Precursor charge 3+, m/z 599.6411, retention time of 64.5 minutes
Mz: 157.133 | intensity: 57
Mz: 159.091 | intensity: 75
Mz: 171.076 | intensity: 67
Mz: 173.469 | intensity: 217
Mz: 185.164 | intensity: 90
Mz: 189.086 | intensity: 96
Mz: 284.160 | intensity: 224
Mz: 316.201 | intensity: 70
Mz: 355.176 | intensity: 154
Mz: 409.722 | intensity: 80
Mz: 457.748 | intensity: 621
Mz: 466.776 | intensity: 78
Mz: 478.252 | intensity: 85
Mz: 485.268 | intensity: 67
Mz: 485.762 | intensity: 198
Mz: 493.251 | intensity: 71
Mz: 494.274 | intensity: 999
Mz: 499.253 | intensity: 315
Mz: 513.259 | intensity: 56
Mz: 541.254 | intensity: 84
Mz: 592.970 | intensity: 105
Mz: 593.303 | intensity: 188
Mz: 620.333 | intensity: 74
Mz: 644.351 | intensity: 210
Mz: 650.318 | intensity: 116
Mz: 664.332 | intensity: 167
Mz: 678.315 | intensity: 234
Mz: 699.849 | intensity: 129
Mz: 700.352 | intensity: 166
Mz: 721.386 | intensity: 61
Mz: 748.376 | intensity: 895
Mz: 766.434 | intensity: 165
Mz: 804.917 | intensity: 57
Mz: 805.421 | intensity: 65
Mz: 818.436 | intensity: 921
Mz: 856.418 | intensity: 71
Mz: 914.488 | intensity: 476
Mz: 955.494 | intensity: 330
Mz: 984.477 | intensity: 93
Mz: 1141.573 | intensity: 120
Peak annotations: {"620.333": "y6", "721.386": "y7 +T", "818.436": "y8 +P", "409.722": "y8++", "955.494": "y9 +H", "478.252": "y9++", "1141.573": "y10 +W", "664.332": "y11++ +W", "699.849": "y12++ +A", "748.376": "y13++ +P", "499.253": "y13+++", "804.917": "y14++ +I", "189.086": "b2 +ST", "171.076": "b2-H2O", "284.160": "b3-H2O", "355.176": "PAW internal", "541.254": "PAWW internal", "678.315": "PAWWH internal", "159.091": "imm. W", "700.352": "y12++ isotope", "805.421": "y14++ isotope"}
Peptide matches:
1. STIPAWWHPTTTTAAR	high, 99%
Mods: none
Chemical formula: C82H121N23O23
Monoisotopic mass: 1795.9006 Da
Share of listed intensity explained: 53%
Bond coverage: 9 of 15
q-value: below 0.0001
Measured neutral mass: 1795.901 Da
Order taken from the database: S1-T2, T11-R16

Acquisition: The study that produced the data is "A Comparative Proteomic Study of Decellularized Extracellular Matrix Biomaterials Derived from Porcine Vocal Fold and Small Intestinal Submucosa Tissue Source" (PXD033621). Origin (species): Sus scrofa. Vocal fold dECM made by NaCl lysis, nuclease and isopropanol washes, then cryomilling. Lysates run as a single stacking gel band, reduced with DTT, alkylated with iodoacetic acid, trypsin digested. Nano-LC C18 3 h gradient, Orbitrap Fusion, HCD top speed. Digestion protease: trypsin. Acquired on Orbitrap Fusion.